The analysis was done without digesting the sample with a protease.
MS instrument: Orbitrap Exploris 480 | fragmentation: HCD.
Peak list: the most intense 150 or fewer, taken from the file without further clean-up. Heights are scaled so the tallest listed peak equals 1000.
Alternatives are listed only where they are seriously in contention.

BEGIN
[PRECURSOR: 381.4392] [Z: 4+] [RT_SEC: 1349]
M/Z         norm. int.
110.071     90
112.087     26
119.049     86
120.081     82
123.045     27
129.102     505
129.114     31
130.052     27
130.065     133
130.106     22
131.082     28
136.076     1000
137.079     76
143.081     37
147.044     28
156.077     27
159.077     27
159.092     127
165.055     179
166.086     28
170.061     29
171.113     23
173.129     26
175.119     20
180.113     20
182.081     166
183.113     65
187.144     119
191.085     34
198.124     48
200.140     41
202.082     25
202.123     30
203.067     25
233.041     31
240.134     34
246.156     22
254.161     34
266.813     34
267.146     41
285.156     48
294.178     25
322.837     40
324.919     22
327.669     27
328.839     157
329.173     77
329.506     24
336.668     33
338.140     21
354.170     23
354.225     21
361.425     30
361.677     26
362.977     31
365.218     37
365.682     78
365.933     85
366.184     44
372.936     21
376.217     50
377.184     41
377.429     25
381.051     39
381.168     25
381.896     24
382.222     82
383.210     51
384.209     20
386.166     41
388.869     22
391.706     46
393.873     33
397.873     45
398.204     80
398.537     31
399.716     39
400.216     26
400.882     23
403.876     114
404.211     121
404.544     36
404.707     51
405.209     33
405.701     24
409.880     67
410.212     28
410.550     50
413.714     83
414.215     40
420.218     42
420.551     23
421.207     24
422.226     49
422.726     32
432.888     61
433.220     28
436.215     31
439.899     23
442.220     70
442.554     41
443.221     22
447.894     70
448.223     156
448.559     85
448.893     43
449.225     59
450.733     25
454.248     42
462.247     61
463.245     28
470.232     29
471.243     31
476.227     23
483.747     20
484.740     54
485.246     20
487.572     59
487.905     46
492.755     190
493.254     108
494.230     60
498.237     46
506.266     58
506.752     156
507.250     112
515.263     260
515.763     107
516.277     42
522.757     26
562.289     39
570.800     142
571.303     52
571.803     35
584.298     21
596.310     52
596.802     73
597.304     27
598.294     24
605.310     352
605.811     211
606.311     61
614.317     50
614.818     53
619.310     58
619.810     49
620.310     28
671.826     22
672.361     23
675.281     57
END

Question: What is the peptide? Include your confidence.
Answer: PREDRATWKSNY
Confidence: confident, 99%

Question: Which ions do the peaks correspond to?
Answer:
136.076	imm Y
605.310	b(10)-H2O++
605.811	b(10)-H2O++ isotope
182.081	y(1)
506.752	b(8)++
570.800	b(9)++
159.092	imm W
507.250	b(8)++ isotope
413.714	b(7)++
137.079	imm Y isotope
447.894	b(11)+++
409.880	b(10)+++
606.311	b(10)-H2O++ 2nd isotope
494.230	y(4)-NH3
614.818	b(10)++ isotope
571.303	b(9)++ isotope
383.210	b(3)
404.707	b(7)-H2O++
614.317	b(10)++
498.237	b(4)
377.184	parent-NH3++++
414.215	b(7)++ isotope
562.289	b(9)-NH3++
571.803	b(9)++ 2nd isotope
254.161	b(2)
405.209	b(7)-H2O++ isotope
129.114	imm R
410.212	b(10)+++ isotope
327.669	b(5)++
112.087	imm R-NH3
384.209	b(3) isotope

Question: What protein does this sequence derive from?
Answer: Putative ribosomal protein uL10-like (RPLP0P6, Q8NHW5, Homo sapiens), residues 2 to 13 (other genes whose proteins hold it: 1).

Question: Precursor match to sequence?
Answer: Expected m/z 381.4404; deviation -3.1 ppm.

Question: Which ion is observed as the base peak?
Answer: For m/z 136.076, the assignment is imm Y: the immonium ion of tyrosine.